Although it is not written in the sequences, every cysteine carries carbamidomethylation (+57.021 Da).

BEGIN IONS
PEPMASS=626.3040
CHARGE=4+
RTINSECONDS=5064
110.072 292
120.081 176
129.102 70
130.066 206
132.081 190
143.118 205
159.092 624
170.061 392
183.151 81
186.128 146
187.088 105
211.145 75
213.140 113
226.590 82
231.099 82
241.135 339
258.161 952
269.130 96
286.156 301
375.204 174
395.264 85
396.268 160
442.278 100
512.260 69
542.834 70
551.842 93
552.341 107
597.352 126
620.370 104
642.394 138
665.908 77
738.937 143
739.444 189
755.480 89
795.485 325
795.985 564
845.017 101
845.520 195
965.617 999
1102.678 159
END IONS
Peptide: unidentified
Neutral mass: 2501.187 Da

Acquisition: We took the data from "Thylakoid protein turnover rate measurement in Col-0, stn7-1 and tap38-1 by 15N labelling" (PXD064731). The sample is from Arabidopsis thaliana. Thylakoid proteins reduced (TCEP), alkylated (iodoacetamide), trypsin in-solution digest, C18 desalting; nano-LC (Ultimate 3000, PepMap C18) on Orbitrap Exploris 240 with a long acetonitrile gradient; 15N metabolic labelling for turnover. Conditions of this sample: strain: Col-0; genotype: wild type; treatment: 15N metabolic labelling. Proteolysis was carried out with trypsin. The mass spectrometer used was Orbitrap Exploris 240, with HCD as the fragmentation method.